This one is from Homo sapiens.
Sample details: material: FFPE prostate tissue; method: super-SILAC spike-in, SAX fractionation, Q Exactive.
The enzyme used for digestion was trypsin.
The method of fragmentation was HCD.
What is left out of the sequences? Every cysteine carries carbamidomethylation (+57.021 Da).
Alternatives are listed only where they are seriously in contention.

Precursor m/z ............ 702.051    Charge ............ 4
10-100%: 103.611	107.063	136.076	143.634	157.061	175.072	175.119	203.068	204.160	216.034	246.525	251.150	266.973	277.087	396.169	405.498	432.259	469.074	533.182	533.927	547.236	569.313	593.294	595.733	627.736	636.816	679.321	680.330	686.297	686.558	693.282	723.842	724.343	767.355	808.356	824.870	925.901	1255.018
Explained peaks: y1 175.119; y4 432.259; y5 569.313; y11²⁺ 593.294; y12²⁺ 636.816; y13²⁺ 680.330; y14²⁺ 723.842; y15²⁺ 767.355; y16²⁺ 824.870; y18²⁺ 925.901; b2 251.150; b6 679.321; b7 808.356; b7-NH3²⁺ 396.169; b11-H2O²⁺ 627.736; int. SS-H2O 157.061; int. SS 175.072; int. DS 203.068; int. EM(ox) 277.087
Proposed peptides:
  LHNENAEM(ox)DSDSSSSGTETDLHGSLR (confidence 0.99)
Mods: oxidation on M8; Chemical formula: C109H173N35O50S; Intensity explained: 66%; Precursor neutral mass: 2804.175 Da; Residues whose order the peaks leave open: L1-H2, N3-A6, D9-S10, G16-L21, G23-L25